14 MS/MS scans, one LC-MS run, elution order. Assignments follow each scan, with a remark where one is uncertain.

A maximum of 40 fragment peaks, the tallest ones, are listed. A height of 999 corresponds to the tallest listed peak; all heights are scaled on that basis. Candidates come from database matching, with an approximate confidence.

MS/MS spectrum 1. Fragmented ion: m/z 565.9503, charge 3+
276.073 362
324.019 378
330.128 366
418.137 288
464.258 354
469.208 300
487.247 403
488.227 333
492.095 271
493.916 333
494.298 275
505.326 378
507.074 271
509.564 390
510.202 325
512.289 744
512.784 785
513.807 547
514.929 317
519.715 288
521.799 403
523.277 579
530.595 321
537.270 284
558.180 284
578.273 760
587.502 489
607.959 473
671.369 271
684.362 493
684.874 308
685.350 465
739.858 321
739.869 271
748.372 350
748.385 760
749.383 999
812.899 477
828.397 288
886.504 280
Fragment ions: b3 = 330.128 | y8 2+ = 512.289 | y12-NH3 2+ = 739.869 | y12 2+ = 748.385 | y13 2+ = 812.899
Sequence: AEEEDVPKQKERTH
Estimated confidence: strong

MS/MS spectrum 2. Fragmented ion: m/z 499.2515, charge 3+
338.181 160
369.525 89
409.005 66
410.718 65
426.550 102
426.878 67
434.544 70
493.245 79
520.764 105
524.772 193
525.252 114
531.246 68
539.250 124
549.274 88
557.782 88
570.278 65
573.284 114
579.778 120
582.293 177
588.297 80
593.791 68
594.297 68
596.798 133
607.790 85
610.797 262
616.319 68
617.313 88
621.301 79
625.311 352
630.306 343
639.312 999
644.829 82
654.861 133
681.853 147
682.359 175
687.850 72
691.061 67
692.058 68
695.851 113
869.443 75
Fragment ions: b3 = 338.181 | precursor-H2O 3+ = 493.245 | b11-H2O 2+ = 573.284 | y12 2+ = 579.778 | b11 2+ = 582.293 | b12 2+ = 610.797 | b13-H2O 2+ = 630.306 | b13 2+ = 639.312 | b14 2+ = 695.851
Sequence: SIHTKTTSGYSGGLS
Estimated confidence: strong

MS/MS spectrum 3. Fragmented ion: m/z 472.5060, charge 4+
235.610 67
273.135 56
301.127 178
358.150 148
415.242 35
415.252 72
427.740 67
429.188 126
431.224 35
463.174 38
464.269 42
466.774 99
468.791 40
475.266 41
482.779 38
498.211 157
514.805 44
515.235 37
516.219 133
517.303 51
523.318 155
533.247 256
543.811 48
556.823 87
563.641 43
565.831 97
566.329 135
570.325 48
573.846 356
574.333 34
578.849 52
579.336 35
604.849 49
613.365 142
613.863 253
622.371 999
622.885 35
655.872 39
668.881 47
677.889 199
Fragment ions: a2 = 273.135 | b2 = 301.127 | b3 = 358.150 | y10 3+ = 415.252 | b4 = 429.188 | b5-H2O = 498.211 | y8-NH3 2+ = 514.805 | b5 = 516.219 | y8 2+ = 523.318 | y9 2+ = 573.846 | y10-H2O 2+ = 613.365 | y10-NH3 2+ = 613.863 | y10 2+ = 622.371 | y11-NH3 2+ = 677.889
Sequence: YHGASQPTQTKRRLML
Estimated confidence: strong

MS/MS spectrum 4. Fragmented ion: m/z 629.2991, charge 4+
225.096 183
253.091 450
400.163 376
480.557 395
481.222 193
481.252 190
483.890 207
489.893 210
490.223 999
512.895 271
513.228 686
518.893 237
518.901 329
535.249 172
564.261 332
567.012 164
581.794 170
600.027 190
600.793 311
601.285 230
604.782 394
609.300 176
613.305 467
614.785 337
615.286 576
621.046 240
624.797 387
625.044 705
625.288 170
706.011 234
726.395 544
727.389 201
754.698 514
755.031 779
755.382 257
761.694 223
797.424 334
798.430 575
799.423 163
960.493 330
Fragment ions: a2 = 225.096 | b2 = 253.091 | b3 = 400.163 | b12 3+ = 489.893 | b13 3+ = 518.901 | y5 = 613.305 | precursor-H2O 4+ = 624.797 | precursor-NH3 4+ = 625.044 | y6 = 726.395 | y19 3+ = 754.698 | y19 3+ isotope = 755.031 | y7 = 797.424 | y8 = 960.493
Sequence: DHFQYSRQGHPNSYALSRHDV
Estimated confidence: strong

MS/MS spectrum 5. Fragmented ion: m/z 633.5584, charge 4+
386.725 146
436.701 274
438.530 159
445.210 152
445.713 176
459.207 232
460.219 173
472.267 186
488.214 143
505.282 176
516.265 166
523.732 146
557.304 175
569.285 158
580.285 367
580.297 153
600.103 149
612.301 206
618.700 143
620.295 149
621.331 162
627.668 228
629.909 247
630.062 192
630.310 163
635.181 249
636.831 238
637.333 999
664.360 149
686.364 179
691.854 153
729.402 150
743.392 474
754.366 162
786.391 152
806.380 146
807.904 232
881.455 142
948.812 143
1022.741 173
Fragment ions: y7 2+ = 386.725 | b8 2+ = 459.207 | b9 2+ = 523.732 | y10 2+ = 580.285 | y11 2+ = 636.831 | y12 2+ = 686.364 | y13 2+ = 743.392 | y20 3+ = 786.391 | y14 2+ = 807.904
Sequence: SSEHKNAYENVLEEEGRVRSTP
Estimated confidence: strong

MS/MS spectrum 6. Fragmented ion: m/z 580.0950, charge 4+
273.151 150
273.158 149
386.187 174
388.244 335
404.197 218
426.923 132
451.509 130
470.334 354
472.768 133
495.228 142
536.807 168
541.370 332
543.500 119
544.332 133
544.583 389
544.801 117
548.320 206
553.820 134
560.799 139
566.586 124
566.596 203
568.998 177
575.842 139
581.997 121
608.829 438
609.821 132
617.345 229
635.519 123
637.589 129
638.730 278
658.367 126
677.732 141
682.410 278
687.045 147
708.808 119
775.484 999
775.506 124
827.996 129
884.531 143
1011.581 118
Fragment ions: b3 = 273.158 | b4-H2O = 386.187 | y7 2+ = 388.244 | b4 = 404.197 | y4 = 470.334 | y5 = 541.370 | b11 2+ = 544.801 | precursor-NH3 4+ = 575.842 | b12 2+ = 608.829 | y18 3+ = 638.730 | b13 2+ = 658.367 | y19 3+ = 682.410 | y7 = 775.484
Sequence: GSKMASATRVVQVVKPHAPLIK
Estimated confidence: strong

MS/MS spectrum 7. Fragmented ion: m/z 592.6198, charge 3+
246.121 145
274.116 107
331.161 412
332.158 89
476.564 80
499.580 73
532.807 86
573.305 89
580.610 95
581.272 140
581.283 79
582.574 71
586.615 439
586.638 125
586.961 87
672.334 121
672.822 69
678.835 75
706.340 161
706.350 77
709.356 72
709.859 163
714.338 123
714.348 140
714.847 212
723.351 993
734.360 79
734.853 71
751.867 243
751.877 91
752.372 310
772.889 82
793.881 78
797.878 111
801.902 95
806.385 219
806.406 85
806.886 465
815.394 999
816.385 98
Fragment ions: a2 = 246.121 | b2 = 274.116 | y3 = 331.161 | precursor-H2O 3+ = 586.615 | b12 2+ = 672.822 | b13-H2O 2+ = 714.348 | b13-NH3 2+ = 714.847 | b13 2+ = 723.351 | y14 2+ = 751.867 | y14 2+ isotope = 752.372 | b15-H2O 2+ = 806.385 | b15-NH3 2+ = 806.886 | b15 2+ = 815.394
Sequence: SWWDRNLGKGGSTPSQ
Estimated confidence: strong

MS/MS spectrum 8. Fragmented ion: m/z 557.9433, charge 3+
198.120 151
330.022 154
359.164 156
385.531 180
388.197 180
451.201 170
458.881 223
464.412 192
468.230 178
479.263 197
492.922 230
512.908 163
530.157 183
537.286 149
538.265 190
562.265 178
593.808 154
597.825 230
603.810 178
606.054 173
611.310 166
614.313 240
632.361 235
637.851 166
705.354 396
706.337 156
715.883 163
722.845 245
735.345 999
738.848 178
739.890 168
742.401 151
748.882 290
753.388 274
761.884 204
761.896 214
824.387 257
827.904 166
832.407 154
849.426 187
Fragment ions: b7-H2O 2+ = 359.164 | int KAMG = 388.197 | y4 = 451.201 | b9 2+ = 468.230 | b12 2+ = 611.310 | y14 2+ = 722.845 | b7 = 735.345 | b15 2+ = 761.884 | y8 = 824.387
Sequence: QVHPDTGISSKAMGIM
Estimated confidence: strong

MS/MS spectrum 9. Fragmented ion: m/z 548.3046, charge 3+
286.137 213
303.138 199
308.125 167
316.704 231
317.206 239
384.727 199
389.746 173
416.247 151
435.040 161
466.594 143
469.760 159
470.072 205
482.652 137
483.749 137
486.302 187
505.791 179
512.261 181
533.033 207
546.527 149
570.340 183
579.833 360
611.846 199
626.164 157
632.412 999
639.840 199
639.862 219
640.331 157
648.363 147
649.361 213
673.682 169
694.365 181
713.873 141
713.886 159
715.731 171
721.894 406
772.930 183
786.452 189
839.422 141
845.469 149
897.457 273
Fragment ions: y5 2+ = 316.704 | int PFKL = 486.302 | int FHIN = 512.261 | y10 2+ = 579.833 | y5 = 632.412 | y11 2+ = 648.363 | b6-H2O = 694.365 | y12 2+ = 721.894 | y7-NH3 = 786.452 | b8 = 897.457
Sequence: TVFHINQGNPFKLK
Estimated confidence: strong

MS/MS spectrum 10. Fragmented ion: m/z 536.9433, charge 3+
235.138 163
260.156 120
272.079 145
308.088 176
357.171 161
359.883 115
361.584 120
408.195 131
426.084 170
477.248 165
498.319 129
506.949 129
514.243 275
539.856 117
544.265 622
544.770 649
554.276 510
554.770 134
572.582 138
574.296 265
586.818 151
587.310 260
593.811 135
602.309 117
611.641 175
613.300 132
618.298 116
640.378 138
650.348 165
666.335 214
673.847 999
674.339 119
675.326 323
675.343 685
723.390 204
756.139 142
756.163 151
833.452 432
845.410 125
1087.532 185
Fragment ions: y2 = 260.156 | y8-NH3 2+ = 477.248 | int TQFH = 514.243 | b9 2+ = 554.276 | int PPHIE = 574.296 | b10-NH3 2+ = 602.309 | b11-H2O 2+ = 666.335 | y11 2+ = 673.847 | b11 2+ = 675.343 | y12 2+ = 723.390 | y7 = 833.452
Sequence: YVTQFHPPHIEIQ
Estimated confidence: strong

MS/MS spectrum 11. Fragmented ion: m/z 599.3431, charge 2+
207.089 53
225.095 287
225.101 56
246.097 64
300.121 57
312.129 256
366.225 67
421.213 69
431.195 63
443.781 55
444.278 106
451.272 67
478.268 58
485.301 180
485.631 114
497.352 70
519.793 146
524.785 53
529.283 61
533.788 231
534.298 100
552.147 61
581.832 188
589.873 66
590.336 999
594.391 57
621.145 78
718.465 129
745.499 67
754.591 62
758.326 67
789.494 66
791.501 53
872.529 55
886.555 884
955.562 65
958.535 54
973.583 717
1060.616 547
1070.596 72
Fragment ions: b2-H2O = 207.089 | b2 = 225.095 | b3 = 312.129 | y8 2+ = 443.781 | y4-NH3 = 497.352 | b10-H2O 2+ = 524.785 | b10 2+ = 533.788 | precursor-H2O 2+ = 590.336 | y6 = 718.465 | y7 = 789.494 | y8 = 886.555 | y9-H2O = 955.562 | y9 = 973.583 | y10 = 1060.616
Sequence: HSSPAGFRLLL
Estimated confidence: very strong

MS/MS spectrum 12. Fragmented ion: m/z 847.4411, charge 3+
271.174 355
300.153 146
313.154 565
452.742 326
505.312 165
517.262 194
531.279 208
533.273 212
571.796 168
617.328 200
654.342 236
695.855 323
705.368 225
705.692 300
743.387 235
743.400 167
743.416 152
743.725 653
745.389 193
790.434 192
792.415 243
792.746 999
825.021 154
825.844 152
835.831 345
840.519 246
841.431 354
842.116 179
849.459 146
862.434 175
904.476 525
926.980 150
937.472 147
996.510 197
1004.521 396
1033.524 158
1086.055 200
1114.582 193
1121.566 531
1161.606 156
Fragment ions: y2 = 313.154 | y8 2+ = 452.742 | y9 2+ = 517.262 | b11 2+ = 531.279 | b6 = 533.273 | b12-H2O 2+ = 571.796 | y11 2+ = 617.328 | b13 2+ = 654.342 | b14-H2O 2+ = 695.855 | b15-H2O 2+ = 745.389 | y6 = 790.434 | precursor-H2O 3+ = 841.431 | y8 = 904.476 | y18 2+ = 1004.521 | y9 = 1033.524 | y19 2+ = 1086.055 | b22 2+ = 1114.582 | y20 2+ = 1121.566
Sequence: AGAVAYGVRESVFTVEGGHRAIFF
Estimated confidence: strong

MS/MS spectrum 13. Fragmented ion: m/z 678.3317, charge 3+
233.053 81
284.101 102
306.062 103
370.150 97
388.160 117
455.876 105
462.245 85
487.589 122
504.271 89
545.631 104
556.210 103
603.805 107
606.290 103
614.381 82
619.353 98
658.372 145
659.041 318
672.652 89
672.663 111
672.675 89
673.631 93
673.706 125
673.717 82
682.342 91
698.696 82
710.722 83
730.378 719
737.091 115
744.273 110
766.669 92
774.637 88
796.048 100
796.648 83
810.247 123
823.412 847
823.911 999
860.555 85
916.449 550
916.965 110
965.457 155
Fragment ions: b3-H2O = 370.150 | b3 = 388.160 | b5-H2O = 556.210 | y5 = 619.353 | precursor-NH3 3+ = 672.652 | y12 2+ = 730.378 | y14 2+ = 823.412 | y14 2+ isotope = 823.911 | y15 2+ = 916.449
Sequence: NSWGEPWGEKGWMRIVT
Estimated confidence: strong

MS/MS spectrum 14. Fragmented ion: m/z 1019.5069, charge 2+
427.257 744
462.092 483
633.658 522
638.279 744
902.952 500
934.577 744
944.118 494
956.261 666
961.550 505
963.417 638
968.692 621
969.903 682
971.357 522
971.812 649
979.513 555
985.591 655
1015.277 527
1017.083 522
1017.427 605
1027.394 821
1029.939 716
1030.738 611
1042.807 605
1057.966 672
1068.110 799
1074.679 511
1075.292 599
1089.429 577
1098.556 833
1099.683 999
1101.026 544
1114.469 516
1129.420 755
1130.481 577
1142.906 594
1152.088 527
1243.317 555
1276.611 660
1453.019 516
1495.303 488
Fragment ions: b4 = 427.257 | b8 = 963.417
Sequence: [+42.0106]-ASILDEYEDSLSRSAVLQ
Estimated confidence: weak

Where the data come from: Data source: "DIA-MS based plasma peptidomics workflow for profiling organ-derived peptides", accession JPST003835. Sample origin: Mus musculus. Experimental condition: material: kidney; extract: endogenous peptide extract. Enzyme field: none; sample not digested. Data acquired on timsTOF HT.